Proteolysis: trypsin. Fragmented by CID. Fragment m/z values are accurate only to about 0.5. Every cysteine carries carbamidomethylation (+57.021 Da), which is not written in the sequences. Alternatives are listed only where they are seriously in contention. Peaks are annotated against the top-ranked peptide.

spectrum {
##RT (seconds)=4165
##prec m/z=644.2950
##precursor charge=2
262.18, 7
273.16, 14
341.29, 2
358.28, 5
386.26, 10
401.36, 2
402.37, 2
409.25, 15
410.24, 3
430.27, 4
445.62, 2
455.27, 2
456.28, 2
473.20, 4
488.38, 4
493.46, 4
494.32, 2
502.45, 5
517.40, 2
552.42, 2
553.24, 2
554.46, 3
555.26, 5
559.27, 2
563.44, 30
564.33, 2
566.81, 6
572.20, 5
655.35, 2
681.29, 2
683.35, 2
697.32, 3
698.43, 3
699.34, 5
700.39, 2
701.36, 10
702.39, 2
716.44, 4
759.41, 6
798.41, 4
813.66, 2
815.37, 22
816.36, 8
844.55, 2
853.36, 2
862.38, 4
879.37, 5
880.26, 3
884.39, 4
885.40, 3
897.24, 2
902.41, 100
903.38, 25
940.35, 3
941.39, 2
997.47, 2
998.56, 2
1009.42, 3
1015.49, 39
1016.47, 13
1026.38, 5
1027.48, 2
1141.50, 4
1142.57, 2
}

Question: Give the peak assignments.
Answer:
262.18 → y2
273.16 → b3
358.28 → a4
386.26 → b4
409.25 → y3
410.24 → y3 isotope
455.27 → b5-H2O
473.20 → b5
555.26 → y4-NH3
563.44 → y9-H2O++
683.35 → y5-H2O
698.43 → b7-H2O
699.34 → b7-NH3
700.39 → b7-NH3 isotope
701.36 → y5
702.39 → y5 isotope
716.44 → b7
798.41 → y6-NH3
815.37 → y6
816.36 → y6 isotope
862.38 → b8-NH3
879.37 → b8
880.26 → b8 isotope
884.39 → y7-H2O
902.41 → y7
903.38 → y7 isotope
1009.42 → b9-NH3
1015.49 → y8
1016.47 → y8 isotope
1026.38 → b9
1027.48 → b9 isotope
1141.50 → b10
1142.57 → b10 isotope

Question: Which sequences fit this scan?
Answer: SGQISNEYFDK
Confidence: firm

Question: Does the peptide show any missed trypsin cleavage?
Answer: Missed cleavages: none.

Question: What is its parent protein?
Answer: Orotate phosphoribosyltransferase (pyrE, A0A1Z3NAU7, Bdellovibrio bacteriovorus), residues 32 to 42.

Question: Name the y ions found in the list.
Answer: y2, y3, y5, y6, y7 and y8.

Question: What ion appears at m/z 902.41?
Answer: The peak at m/z 902.41 belongs to y7, i.e. the last 7 residues (SNEYFDK), charge 1+.